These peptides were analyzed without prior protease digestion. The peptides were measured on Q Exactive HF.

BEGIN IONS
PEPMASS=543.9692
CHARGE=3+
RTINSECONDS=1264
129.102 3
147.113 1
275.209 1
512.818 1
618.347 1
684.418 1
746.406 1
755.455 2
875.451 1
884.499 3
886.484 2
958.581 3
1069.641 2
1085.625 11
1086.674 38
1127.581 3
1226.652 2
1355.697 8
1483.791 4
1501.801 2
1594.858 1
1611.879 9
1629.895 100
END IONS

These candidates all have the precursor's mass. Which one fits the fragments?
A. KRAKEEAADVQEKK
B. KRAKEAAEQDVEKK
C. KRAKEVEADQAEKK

Option B. The number of matched b and y ions is 8 for A, 13 for B and 6 for C.

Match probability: 0.99
Fragment assignments: 129.102 y1-H2O+ | 147.113 y1+ | 275.209 y2+ | 618.347 y5+ | 684.418 b6+ | 746.406 y6+ | 755.455 b7+ | 875.451 y7+ | 884.499 b8+ | 1127.581 b10+ | 1226.652 b11+ | 1355.697 b12+ | 1483.791 b13+ | 1501.801 y13+ | 1629.895 p+